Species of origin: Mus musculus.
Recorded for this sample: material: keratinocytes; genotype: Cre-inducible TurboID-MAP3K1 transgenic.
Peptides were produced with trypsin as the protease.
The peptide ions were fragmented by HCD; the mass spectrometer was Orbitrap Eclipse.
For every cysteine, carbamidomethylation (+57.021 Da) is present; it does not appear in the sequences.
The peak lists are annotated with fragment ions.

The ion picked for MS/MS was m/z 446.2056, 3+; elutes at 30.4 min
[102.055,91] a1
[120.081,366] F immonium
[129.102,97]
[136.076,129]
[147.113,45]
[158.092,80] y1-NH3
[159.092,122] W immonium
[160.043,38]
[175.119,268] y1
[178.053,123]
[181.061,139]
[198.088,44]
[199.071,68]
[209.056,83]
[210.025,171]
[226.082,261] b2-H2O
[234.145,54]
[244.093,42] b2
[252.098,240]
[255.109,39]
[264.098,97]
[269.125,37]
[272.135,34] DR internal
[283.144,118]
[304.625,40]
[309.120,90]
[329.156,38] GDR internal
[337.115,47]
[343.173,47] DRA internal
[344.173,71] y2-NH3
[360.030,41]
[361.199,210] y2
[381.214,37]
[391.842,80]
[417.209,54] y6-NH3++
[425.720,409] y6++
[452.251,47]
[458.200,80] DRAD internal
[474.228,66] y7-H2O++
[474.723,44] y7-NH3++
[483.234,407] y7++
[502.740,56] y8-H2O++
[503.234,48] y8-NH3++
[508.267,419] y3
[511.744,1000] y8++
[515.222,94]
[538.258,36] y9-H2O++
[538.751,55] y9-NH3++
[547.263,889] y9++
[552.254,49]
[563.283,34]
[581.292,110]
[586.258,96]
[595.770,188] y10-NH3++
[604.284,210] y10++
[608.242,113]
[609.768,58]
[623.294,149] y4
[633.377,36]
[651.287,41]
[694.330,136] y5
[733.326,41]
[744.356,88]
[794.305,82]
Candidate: ENAGDRADFWR - 0.99
Calculated monoisotopic mass: 1335.5956 Da; Mass error: -0.5 ppm; Backbone bonds with an ion: 10 of 10; Neutral mass: 1335.595 Da; Residues whose order the peaks leave open: none
Likely co-fragmented peptide: FYEAFSK, 2+, precursor 446.22. Ions: y1 147.113, y2 234.145, y3 381.214, y4 452.251, y5 581.292, y6 744.356